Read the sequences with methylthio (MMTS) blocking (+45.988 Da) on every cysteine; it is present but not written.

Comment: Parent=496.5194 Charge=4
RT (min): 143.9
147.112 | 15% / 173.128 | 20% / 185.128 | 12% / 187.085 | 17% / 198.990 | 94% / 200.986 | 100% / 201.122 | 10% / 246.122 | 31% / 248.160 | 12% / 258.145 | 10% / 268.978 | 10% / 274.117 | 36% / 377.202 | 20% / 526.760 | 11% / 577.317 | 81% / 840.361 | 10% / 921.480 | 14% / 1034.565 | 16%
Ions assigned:
* 147.11 = y1+ +K
* 377.20 = y3+ +TE
* 577.32 = y5+ +SL
* 274.12 = b2+ +SW
* 840.36 = b7+
* 526.76 = b9++ +IV
* 258.15 = y2-H2O+
* 246.12 = a2+
* 173.13 = int. SL-CO
* 185.13 = int. AL
* 201.12 = int. SL
Peptide candidates:
1. SWDGKEHIVAALVSLTEK [90%]
PTMs: none | Molecular formula: C89H143N23O28 | Error: +0.6 ppm | Matched intensity: 49% | Cleavages seen: 6 of 17 | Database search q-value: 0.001 | Protein match: Proteasome component ECM29 (ECM29, P38737) | Position in protein: 1603-1620 | Protein's organism: Saccharomyces cerevisiae | Measured neutral mass: 1982.048 Da | Residues the ladder does not order: S1-W2, D3-H7, I8-V9, A10-V13, S14-L15, T16-E17

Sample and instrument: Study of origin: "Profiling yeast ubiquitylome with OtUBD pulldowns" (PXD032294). The sample originates from Saccharomyces cerevisiae. Recorded for this sample: material: whole cell lysate, affinity pulldown eluate; medium: YPD; time: mid-exponential phase. Proteins were proteolysed with trypsin. These spectra were measured on Q Exactive.